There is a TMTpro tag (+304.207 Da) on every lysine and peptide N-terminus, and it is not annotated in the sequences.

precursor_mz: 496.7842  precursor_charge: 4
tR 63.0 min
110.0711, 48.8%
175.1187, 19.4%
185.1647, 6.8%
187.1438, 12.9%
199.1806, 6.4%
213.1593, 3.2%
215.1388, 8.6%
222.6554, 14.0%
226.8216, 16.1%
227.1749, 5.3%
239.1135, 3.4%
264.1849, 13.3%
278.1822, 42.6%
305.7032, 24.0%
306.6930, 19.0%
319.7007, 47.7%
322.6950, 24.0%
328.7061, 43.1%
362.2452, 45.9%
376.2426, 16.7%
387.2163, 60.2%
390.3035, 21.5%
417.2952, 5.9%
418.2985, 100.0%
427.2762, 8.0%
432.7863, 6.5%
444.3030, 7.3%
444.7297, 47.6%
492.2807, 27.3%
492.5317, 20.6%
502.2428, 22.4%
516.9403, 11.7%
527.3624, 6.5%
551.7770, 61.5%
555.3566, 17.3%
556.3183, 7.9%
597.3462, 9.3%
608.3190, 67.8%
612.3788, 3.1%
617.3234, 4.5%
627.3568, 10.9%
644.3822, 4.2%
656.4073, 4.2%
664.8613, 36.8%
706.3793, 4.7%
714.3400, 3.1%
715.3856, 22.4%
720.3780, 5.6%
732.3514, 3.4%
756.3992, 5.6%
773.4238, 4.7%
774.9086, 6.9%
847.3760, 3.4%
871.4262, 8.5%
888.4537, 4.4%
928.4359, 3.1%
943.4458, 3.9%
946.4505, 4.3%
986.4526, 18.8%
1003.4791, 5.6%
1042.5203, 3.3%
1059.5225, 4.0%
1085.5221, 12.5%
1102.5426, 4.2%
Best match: LHTLIVDDEAELRR (prob. 0.99)
Formula: C80[13C]7H147N23[15N]2O27; Monoisotopic mass: 1983.1074 Da; Explained intensity: 84%; Backbone bonds with an ion: 11 of 13; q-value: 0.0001; Precursor neutral mass: 1983.108 Da
Assignments:
mz,ion
110.0711,Imm-H
175.1187,y1
185.1647,int(IV-CO)
187.1438,int(TL-CO)
199.1806,int(LI-CO)
213.1593,int(IV)
215.1388,int(TL)
222.6554,y3++
227.1749,int(LI)
239.1135,int(HT)
278.1822,b2++
319.7007,b3-H2O++
322.6950,y5++
328.7061,b3++
376.2426,b4-H2O++
387.2163,y6++
390.3035,a1
418.2985,b1
427.2762,y3-NH3
432.7863,b5-H2O++
444.3030,y3
444.7297,y7++
492.2807,precursor-H2O++++
492.5317,precursor-NH3++++
502.2428,y8++
527.3624,a2
551.7770,y9++
555.3566,b2
556.3183,y4-NH3
597.3462,b8-H2O++
608.3190,y10++
627.3568,y5-NH3
644.3822,y5
656.4073,b3
664.8613,y11++
715.3856,y12++
756.3992,y6-NH3
773.4238,y6
774.9086,y13-H2O++
871.4262,y7-NH3
888.4537,y7
986.4526,y8-NH3
1003.4791,y8
1085.5221,y9-NH3
1102.5426,y9

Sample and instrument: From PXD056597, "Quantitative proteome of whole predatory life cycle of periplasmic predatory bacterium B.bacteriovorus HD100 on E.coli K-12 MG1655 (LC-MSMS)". The sample was taken from Bdellovibrio bacteriovorus HD100. The sample: strain: HD100 and K-12 MG1655; material: cell pellet; genotype: wild type; medium: Ca/HEPES buffer. Protein digestion was performed with trypsin. MS used: Orbitrap Fusion Lumos.